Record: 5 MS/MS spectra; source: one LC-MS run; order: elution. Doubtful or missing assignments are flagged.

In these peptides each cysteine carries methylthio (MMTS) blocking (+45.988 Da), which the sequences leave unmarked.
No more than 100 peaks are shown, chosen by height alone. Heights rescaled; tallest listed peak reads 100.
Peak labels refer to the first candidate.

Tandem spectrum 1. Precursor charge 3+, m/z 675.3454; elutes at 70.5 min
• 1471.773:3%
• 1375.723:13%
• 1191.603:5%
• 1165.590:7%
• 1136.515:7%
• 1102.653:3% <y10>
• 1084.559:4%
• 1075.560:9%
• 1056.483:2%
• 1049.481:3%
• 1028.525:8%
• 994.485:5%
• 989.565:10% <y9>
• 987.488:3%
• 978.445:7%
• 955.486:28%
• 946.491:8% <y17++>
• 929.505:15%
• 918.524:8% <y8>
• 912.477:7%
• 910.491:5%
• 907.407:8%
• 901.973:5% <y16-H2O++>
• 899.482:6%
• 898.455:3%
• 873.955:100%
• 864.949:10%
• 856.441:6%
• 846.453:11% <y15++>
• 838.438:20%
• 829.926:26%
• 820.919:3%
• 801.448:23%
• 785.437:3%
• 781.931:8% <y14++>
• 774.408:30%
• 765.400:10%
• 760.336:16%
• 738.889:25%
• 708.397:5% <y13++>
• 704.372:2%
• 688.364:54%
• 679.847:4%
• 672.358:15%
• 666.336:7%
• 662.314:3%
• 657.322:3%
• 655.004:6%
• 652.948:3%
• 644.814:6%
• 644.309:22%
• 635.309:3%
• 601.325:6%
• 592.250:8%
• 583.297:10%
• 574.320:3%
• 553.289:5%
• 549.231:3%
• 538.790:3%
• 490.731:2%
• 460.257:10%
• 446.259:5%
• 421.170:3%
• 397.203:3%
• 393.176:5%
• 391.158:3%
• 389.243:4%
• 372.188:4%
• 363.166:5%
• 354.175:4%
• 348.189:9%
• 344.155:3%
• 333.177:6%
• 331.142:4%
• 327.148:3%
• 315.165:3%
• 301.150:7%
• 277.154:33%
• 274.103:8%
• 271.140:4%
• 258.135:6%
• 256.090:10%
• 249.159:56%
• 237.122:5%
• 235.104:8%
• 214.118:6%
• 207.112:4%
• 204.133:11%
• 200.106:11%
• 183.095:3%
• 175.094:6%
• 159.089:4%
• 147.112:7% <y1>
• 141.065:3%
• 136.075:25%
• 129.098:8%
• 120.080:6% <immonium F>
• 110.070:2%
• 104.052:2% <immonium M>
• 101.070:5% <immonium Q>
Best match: MAQ[+0.9840]EFANQLASTEIVNKK selected as M+1, 35%; or MAQEFANQLASTEIVNKK selected as M+2, 30%; or anything else, 35%

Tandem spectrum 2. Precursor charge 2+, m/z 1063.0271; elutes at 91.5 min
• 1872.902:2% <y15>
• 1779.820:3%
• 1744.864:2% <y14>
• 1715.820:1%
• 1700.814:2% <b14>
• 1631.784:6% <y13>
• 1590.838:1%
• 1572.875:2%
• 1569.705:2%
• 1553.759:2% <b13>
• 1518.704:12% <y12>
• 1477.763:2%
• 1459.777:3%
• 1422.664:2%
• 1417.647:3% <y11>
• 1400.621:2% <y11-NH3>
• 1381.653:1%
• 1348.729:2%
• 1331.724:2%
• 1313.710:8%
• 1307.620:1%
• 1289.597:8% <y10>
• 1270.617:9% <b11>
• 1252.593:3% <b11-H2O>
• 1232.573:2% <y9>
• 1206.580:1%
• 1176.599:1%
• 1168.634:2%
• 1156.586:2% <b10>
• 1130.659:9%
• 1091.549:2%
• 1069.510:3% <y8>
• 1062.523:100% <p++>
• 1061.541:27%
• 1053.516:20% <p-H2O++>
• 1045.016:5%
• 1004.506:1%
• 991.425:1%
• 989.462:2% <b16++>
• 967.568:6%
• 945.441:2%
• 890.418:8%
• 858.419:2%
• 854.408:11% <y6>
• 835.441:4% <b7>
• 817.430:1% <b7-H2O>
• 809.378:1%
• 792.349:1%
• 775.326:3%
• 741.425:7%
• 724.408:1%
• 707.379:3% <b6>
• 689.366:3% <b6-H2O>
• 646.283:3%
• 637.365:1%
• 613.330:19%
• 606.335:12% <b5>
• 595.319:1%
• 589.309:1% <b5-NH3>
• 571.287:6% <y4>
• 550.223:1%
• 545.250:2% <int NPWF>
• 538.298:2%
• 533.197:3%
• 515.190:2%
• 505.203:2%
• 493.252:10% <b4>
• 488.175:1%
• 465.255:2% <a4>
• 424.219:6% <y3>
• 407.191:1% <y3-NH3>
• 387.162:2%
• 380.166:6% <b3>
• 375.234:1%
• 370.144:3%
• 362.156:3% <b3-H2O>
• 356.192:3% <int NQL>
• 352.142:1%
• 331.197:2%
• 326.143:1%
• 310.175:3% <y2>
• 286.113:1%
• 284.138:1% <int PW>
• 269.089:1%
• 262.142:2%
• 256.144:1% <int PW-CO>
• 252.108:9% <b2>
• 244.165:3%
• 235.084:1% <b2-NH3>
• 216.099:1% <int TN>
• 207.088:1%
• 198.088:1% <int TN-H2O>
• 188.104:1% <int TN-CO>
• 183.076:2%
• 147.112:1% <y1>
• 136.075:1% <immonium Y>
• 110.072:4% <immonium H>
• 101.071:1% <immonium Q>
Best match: HNQLITQGYTNPWFNYK selected as M+1, 90%
Monoisotopic mass: 2123.0225 Da | Cleavages seen: 14 of 16

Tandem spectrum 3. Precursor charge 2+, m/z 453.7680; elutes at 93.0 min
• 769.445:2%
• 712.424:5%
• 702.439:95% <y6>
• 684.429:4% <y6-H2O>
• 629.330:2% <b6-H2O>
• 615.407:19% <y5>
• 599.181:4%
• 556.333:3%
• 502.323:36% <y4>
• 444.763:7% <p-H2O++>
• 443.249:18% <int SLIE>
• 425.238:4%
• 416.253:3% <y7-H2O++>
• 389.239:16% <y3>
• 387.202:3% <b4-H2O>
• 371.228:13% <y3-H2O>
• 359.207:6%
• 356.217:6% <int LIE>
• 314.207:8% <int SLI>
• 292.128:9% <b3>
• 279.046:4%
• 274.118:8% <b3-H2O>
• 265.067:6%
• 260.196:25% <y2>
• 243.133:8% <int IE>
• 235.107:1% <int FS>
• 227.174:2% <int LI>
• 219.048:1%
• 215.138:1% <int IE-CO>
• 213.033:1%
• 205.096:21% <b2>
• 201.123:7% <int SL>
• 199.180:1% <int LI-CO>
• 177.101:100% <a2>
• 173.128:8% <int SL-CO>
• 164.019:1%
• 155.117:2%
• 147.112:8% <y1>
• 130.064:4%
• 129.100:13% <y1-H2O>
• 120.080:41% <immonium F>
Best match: GFSLIELK, 99%
Monoisotopic mass: 905.5222 Da | Error: -0.9 ppm | Cleavages seen: 6 of 7

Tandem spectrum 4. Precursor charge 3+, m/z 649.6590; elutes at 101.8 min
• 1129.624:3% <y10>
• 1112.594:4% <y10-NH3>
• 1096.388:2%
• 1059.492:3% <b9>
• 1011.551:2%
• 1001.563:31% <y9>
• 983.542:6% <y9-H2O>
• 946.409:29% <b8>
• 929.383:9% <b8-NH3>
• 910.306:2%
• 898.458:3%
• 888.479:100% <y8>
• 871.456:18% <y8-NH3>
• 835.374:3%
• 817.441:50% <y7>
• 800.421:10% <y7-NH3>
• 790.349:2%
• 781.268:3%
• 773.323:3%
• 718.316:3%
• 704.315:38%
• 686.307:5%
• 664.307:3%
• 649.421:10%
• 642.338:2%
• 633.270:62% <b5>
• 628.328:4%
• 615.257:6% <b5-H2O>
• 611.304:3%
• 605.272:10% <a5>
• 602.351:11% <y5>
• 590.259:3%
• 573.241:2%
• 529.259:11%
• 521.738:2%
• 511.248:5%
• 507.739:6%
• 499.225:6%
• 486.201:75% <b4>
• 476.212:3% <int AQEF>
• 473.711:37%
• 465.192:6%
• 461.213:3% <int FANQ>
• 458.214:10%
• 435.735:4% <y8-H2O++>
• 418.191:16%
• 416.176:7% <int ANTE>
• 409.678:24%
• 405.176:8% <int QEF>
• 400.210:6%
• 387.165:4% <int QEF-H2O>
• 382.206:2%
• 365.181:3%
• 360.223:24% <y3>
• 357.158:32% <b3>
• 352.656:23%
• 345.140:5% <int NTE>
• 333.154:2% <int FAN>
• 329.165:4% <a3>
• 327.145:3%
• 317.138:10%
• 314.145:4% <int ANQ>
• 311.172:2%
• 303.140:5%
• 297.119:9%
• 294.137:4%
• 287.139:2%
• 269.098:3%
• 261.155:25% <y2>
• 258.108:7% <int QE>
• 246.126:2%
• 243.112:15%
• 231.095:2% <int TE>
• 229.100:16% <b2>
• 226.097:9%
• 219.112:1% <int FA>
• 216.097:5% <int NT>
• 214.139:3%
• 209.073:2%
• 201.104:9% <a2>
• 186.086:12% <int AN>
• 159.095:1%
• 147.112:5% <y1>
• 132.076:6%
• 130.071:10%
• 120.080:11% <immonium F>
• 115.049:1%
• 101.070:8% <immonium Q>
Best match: [+26.0157]-MAQEFANQLANTEIVNK, 85%; or anything else, 15%
Monoisotopic mass: 1945.9568 Da | Error: -0.8 ppm | Cleavages seen: 12 of 16

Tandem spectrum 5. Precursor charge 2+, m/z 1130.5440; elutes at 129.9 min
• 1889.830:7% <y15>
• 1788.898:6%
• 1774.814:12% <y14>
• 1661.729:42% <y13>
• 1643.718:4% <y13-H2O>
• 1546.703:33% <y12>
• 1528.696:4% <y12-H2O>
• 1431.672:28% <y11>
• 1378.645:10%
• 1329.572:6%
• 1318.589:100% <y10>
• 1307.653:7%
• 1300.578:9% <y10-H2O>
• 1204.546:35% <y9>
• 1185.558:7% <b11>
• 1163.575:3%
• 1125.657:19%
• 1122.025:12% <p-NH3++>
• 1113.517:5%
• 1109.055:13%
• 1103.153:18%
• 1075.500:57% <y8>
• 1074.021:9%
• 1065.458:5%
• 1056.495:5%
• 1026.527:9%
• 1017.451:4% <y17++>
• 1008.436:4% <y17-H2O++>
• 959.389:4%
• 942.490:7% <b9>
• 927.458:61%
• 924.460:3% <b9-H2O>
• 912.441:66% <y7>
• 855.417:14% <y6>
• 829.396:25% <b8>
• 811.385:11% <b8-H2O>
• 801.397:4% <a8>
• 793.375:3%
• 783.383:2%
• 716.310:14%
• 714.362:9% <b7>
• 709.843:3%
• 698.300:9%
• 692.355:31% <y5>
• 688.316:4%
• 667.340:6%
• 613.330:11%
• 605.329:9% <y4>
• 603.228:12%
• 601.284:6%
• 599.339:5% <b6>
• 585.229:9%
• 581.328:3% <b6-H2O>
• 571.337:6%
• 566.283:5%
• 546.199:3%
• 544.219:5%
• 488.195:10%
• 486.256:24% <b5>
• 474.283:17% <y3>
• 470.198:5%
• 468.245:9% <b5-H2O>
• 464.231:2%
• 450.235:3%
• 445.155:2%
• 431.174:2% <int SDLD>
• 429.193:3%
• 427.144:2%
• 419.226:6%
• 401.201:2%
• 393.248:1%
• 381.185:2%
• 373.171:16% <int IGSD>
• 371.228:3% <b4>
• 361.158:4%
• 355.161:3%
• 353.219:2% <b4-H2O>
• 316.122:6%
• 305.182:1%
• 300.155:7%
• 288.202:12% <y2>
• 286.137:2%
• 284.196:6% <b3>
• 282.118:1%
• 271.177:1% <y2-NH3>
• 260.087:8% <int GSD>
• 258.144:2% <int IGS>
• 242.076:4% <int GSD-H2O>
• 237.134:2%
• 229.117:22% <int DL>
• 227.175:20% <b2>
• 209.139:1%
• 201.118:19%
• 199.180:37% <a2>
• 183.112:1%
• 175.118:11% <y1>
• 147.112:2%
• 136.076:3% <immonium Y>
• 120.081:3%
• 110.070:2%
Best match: LIGSDLDDINEYGYSMWLR, 90%
Monoisotopic mass: 2259.0518 Da | Error: +9.6 ppm | Cleavages seen: 17 of 18

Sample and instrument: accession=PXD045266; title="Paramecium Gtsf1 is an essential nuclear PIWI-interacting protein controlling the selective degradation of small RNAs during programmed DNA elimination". The sample was taken from Paramecium triaurelia. Sample details: strain: 51; material: whole cells; time: about 1.5 h before onset of autogamy; extract: anti-FLAG immunoprecipitation. For digestion, trypsin was used. Measured on LTQ Orbitrap Elite.